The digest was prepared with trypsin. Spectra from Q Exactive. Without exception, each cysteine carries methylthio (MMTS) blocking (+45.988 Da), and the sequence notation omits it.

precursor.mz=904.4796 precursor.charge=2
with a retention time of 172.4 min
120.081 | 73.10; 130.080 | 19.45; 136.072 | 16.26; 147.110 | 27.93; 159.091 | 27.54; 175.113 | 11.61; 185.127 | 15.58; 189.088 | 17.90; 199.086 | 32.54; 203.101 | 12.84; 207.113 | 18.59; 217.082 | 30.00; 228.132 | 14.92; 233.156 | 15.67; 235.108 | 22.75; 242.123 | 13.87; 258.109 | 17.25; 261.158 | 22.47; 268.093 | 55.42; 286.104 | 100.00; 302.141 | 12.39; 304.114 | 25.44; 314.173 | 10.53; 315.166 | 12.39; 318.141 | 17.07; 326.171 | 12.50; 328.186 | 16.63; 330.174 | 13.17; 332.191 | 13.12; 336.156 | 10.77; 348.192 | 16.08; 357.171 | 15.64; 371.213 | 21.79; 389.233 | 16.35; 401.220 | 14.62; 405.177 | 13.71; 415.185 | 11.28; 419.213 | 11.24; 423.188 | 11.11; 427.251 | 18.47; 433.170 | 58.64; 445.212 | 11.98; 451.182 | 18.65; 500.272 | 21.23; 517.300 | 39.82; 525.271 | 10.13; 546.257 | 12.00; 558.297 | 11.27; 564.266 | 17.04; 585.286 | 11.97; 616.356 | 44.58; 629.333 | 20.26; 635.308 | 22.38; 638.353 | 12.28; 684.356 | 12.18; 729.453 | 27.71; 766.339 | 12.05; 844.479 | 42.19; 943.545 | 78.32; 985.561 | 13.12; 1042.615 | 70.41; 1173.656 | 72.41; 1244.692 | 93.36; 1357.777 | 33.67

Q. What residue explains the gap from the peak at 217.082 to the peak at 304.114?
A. The spacing of 87.032 matches serine (S), whose residue mass is 87.032.

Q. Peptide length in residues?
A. 16 residues.

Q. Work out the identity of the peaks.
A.
- y1, 147.110
- y4, 517.300
- y6, 729.453
- y7, 844.479
- y8, 943.545
- y9, 1042.615
- y10, 1173.656
- y11, 1244.692
- y12, 1357.777
- b2, 217.082
- b3, 304.114
- b4, 451.182
- b5, 564.266
- b6, 635.308
- b7, 766.339
- y4-NH3, 500.272
- b3-H2O, 286.104
- b4-H2O, 433.170
- b5-H2O, 546.257
- a2, 189.088
- a4, 423.188
- int. LA, 185.127
- int. SF-CO, 207.113
- int. VQ, 228.132
- int. SF, 235.108
- int. QE, 258.109
- int. FL, 261.158
- int. VVD, 314.173
- int. VDI, 328.186
- int. TSF, 336.156
- int. SFL, 348.192
- int. AMVV, 401.220
- int. MVVD, 445.212
- F immonium, 120.081

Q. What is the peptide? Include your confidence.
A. DTSFLAMVVDIVQELK
Estimated confidence: 0.99

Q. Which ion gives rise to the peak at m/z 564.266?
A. m/z: 564.266 | Ion: b5 | Description: the first 5 residues (DTSFL), charge 1+